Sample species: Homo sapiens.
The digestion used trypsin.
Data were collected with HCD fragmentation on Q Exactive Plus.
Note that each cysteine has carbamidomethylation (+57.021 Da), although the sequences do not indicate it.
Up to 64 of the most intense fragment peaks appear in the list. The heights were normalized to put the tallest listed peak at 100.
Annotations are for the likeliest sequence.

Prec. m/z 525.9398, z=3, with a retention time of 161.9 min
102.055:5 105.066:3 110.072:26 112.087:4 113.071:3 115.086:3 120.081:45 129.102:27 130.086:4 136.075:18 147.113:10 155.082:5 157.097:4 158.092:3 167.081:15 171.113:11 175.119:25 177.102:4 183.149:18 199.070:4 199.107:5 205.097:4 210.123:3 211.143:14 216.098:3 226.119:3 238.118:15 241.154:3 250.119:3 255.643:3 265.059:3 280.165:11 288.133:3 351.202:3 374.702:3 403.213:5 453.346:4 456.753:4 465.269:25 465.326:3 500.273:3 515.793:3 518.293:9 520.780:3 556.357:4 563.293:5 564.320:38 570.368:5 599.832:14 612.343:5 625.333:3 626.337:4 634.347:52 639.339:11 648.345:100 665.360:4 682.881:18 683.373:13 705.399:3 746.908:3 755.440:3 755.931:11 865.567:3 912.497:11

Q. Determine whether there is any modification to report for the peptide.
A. Yes, report phosphorylation on S3.

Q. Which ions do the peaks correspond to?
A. 112.087 Imm-R-NH3, 120.081 Imm-F, 155.082 int(PG), 158.092 y1-NH3, 171.113 int(PT-CO), 175.119 y1, 177.102 int(GF-CO), 183.149 a2, 199.107 int(PT), 205.097 int(GF), 211.143 b2, 265.059 int(PS(ph)), 280.165 b3-H3PO4, 351.202 b4-H3PO4, 456.753 y8-NH3²⁺, 465.269 y8²⁺, 515.793 y9²⁺, 563.293 y5, 564.320 y10²⁺, 599.832 y11²⁺, 634.347 y12-H3PO4²⁺, 682.881 y13-H3PO4²⁺, 912.497 y8-NH3

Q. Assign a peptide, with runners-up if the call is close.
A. LPS(ph)APTPLRPGFSR
Match confidence: 99%
Alternative assignments: none

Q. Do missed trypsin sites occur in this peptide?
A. None present.

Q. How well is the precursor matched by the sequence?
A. Theoretical m/z 525.9396; mass error +0.3 ppm.

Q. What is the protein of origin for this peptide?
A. Caskin-2 (CASKIN2, Q8WXE0), residues 356 to 369.

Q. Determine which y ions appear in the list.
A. y1, y5, y8, y9, y10 and y11.